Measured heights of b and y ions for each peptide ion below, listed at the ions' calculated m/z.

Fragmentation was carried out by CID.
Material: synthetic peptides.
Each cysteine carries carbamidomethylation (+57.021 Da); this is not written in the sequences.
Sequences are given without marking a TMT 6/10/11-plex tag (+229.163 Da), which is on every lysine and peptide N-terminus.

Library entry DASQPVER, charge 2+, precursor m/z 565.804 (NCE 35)
m=175.12 i=25 y1
m=304.16 i=5 y2
m=345.20 i=49 b1
m=358.19 i=2 y6^2
m=393.71 i=2 y7^2
m=403.23 i=2 y3
m=416.23 i=15 b2
m=500.28 i=24 y4
m=503.27 i=14 b3
m=628.34 i=7 y5
m=631.32 i=100 b4
m=715.37 i=20 y6
m=728.38 i=4 b5
m=786.41 i=58 y7
m=827.45 i=36 b6
m=956.49 i=71 b7

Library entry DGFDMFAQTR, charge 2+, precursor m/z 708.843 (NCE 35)
m=276.17 i=2 y2
m=345.20 i=20 b1
m=377.19 i=1 y6^2
m=402.22 i=4 b2
m=404.23 i=2 y3
m=475.26 i=5 y4
m=549.29 i=6 b3
m=622.33 i=8 y5
m=664.31 i=100 b4
m=753.37 i=97 y6
m=795.35 i=23 b5
m=868.40 i=7 y7
m=942.42 i=19 b6
m=1013.46 i=18 b7
m=1015.47 i=3 y8
m=1072.49 i=37 y9
m=1141.52 i=14 b8
m=1242.57 i=7 b9

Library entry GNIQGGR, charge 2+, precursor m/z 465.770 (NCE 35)
m=175.12 i=29 y1
m=209.11 i=2 y4^2
m=232.14 i=3 y2
m=287.19 i=9 b1
m=289.16 i=11 y3
m=322.68 i=4 y6^2
m=401.23 i=53 b2
m=417.22 i=22 y4
m=514.32 i=53 b3
m=530.30 i=17 y5
m=642.38 i=100 b4
m=644.35 i=14 y6
m=699.40 i=30 b5
m=756.42 i=54 b6

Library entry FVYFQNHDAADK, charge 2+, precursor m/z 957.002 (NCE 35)
m=376.28 i=88 y1
m=377.24 i=36 b1
m=476.31 i=39 b2
m=491.30 i=13 y2
m=562.34 i=13 y3
m=633.38 i=92 y4
m=637.82 i=5 y9^2
m=639.37 i=42 b3
m=640.82 i=10 b8^2
m=676.34 i=2 b9^2
m=711.85 i=2 b10^2
m=719.35 i=7 y10^2
m=748.40 i=29 y5
m=768.89 i=15 y11^2
m=786.44 i=28 b4
m=885.46 i=31 y6
m=914.50 i=37 b5
m=999.51 i=34 y7
m=1028.54 i=27 b6
m=1127.56 i=16 y8
m=1165.60 i=21 b7
m=1274.63 i=38 y9
m=1280.63 i=91 b8
m=1351.66 i=13 b9
m=1422.70 i=13 b10
m=1437.70 i=36 y10
m=1536.76 i=19 y11
m=1537.73 i=100 b11

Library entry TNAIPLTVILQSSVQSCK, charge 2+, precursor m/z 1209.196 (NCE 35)
m=376.28 i=2 y1
m=445.26 i=18 b2
m=516.30 i=45 b3
m=536.31 i=5 y2
m=623.34 i=12 y3
m=629.38 i=87 b4
m=726.43 i=2 b5
m=751.40 i=12 y4
m=839.52 i=9 b6
m=850.47 i=7 y5
m=937.50 i=12 y6
m=940.57 i=10 b7
m=1024.53 i=32 y7
m=1039.63 i=10 b8
m=1152.72 i=41 b9
m=1265.80 i=41 b10
m=1378.76 i=29 y10
m=1393.86 i=12 b11
m=1477.82 i=11 y11
m=1480.89 i=4 b12
m=1567.93 i=1 b13
m=1578.87 i=11 y12
m=1666.99 i=2 b14
m=1691.96 i=2 y13
m=1789.01 i=100 y14
m=1795.05 i=4 b15
m=1882.08 i=1 b16
m=1902.09 i=4 y15
m=1973.13 i=2 y16

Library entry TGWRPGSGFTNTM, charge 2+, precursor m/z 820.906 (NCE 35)
m=574.32 i=3 b3
m=588.31 i=1 b9^2
m=638.84 i=2 b10^2
m=655.80 i=2 y12^2
m=695.86 i=14 b11^2
m=730.42 i=6 b4
m=746.38 i=9 b12^2
m=757.32 i=100 y7
m=911.39 i=6 y9
m=1067.49 i=2 y10
m=1276.66 i=1 b10
m=1310.59 i=3 y12

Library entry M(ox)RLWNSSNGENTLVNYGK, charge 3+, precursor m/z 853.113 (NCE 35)
m=376.28 i=3 y1
m=433.30 i=6 y2
m=473.76 i=1 b5^2
m=596.36 i=5 y3
m=646.39 i=1 b3
m=710.40 i=18 y4
m=767.87 i=3 b11^2
m=809.47 i=13 y5
m=818.39 i=7 b12^2
m=832.47 i=100 b4
m=874.93 i=8 b13^2
m=922.56 i=3 y6
m=924.47 i=9 b14^2
m=981.49 i=6 b15^2
m=1023.60 i=2 y7
m=1063.02 i=4 b16^2
m=1091.53 i=2 b17^2
m=1137.65 i=2 y8

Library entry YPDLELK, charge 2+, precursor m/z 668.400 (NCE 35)
m=366.25 i=4 y4^2
m=376.28 i=13 y1
m=393.23 i=51 b1
m=472.29 i=2 y6^2
m=489.36 i=23 y2
m=490.29 i=7 b2
m=605.31 i=66 b3
m=618.40 i=7 y3
m=718.40 i=4 b4
m=731.49 i=73 y4
m=846.51 i=3 y5
m=847.44 i=16 b5
m=943.57 i=100 y6
m=960.52 i=6 b6

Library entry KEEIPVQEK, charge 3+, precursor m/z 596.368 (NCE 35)
m=294.22 i=1 b1^2
m=317.19 i=2 y3^2
m=358.74 i=12 b2^2
m=376.28 i=19 y1
m=415.25 i=20 y5^2
m=423.26 i=100 b3^2
m=471.79 i=4 y6^2
m=479.80 i=72 b4^2
m=505.32 i=22 y2
m=528.33 i=21 b5^2
m=577.86 i=40 b6^2
m=587.43 i=16 b1
m=633.38 i=36 y3
m=641.89 i=14 b7^2
m=706.41 i=11 b8^2
m=716.47 i=2 b2
m=732.45 i=12 y4
m=829.50 i=72 y5
m=845.51 i=12 b3
m=942.58 i=7 y6
m=958.60 i=29 b4
m=1071.62 i=2 y7
m=1154.72 i=3 b6

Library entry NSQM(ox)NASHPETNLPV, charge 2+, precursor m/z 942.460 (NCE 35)
m=442.27 i=2 y4
m=558.26 i=2 b8^2
m=559.30 i=1 b3
m=671.31 i=5 b10^2
m=721.83 i=3 b11^2
m=769.41 i=15 y7
m=770.86 i=9 y14^2
m=778.85 i=34 b12^2
m=820.38 i=2 b5
m=835.39 i=100 b13^2
m=883.92 i=3 b14^2
m=891.42 i=4 b6
m=906.47 i=3 y8
m=978.45 i=5 b7
m=1115.51 i=29 b8
m=1341.61 i=1 b10

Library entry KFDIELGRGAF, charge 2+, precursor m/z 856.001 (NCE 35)
m=450.25 i=2 y4
m=507.27 i=7 y5
m=546.33 i=18 b5^2
m=587.43 i=34 b1
m=602.87 i=13 b6^2
m=620.35 i=73 y6
m=631.38 i=9 b7^2
m=709.43 i=38 b8^2
m=734.50 i=12 b2
m=737.94 i=72 b9^2
m=749.39 i=8 y7
m=773.46 i=100 b10^2
m=849.52 i=53 b3
m=862.48 i=89 y8
m=962.61 i=13 b4
m=977.51 i=12 y9
m=1091.65 i=61 b5
m=1124.57 i=23 y10
m=1204.73 i=13 b6
m=1261.76 i=5 b7

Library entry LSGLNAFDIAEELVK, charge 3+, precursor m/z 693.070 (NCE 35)
m=343.25 i=2 b1
m=359.24 i=2 y4^2
m=376.28 i=100 y1
m=459.28 i=2 y6^2
m=475.34 i=77 y2
m=588.43 i=15 y3
m=600.39 i=5 b4
m=682.39 i=8 y10^2
m=717.47 i=8 y4
m=739.41 i=2 y11^2
m=785.47 i=3 b6
m=846.51 i=5 y5
m=917.55 i=5 y6
m=932.54 i=3 b7
m=1047.57 i=3 b8
m=1160.65 i=9 b9
m=1231.69 i=5 b10